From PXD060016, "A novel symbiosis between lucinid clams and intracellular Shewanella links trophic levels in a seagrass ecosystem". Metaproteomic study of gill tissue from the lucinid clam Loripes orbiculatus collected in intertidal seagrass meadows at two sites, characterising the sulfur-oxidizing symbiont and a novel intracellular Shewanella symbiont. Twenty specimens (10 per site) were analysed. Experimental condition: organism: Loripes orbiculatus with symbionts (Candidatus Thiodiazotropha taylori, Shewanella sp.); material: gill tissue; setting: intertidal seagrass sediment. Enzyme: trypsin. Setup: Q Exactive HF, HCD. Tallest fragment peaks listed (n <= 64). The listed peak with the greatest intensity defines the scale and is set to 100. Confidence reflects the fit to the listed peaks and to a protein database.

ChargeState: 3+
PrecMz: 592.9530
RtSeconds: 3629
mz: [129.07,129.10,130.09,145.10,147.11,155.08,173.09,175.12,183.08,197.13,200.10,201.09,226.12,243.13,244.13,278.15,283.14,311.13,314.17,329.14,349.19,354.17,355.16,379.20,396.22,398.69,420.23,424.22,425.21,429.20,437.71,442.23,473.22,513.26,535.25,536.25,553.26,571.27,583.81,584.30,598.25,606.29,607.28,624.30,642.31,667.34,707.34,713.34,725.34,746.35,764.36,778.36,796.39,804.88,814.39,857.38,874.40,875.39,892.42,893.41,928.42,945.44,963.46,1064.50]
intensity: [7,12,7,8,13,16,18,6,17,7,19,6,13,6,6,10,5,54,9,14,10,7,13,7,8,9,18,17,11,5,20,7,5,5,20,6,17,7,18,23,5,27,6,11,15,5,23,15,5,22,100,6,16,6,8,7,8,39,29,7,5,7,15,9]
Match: EAQLEAATAQGTADAAMK
Confidence in the match: very strong
Modifications: none
Chemical formula: C72H121N21O29S
Monoisotopic mass: 1775.8360 Da
Precursor error: +0.7 ppm
Intensity explained: 77%
Stretches of unproven order: E1-A2
Ion assignments: y1 = 147.11, y2 = 278.15, y3 = 349.19, y4 = 420.23, y5 = 535.25, y6 = 606.29, y7 = 707.34, y7++ = 354.17, y8 = 764.36, y9 = 892.42, y10 = 963.46, y11 = 1064.50, b2 = 201.09, b3 = 329.14, b4 = 442.23, b5 = 571.27, b6 = 642.31, b7 = 713.34, b8 = 814.39, y1-H2O = 129.10, y1-NH3 = 130.09, y8-H2O = 746.35, y9-H2O = 874.40, y9-NH3 = 875.39, y9-H2O++ = 437.71, y10-H2O = 945.44, y10-H2O++ = 473.22, b2-H2O = 183.08, b3-H2O = 311.13, b4-H2O = 424.22, b5-H2O = 553.26, b6-H2O = 624.30, b8-H2O = 796.39, a2 = 173.09, AQ internal = 200.10, AAT-H2O internal = 226.12, LE internal = 243.13, AAT internal = 244.13, LEA internal = 314.17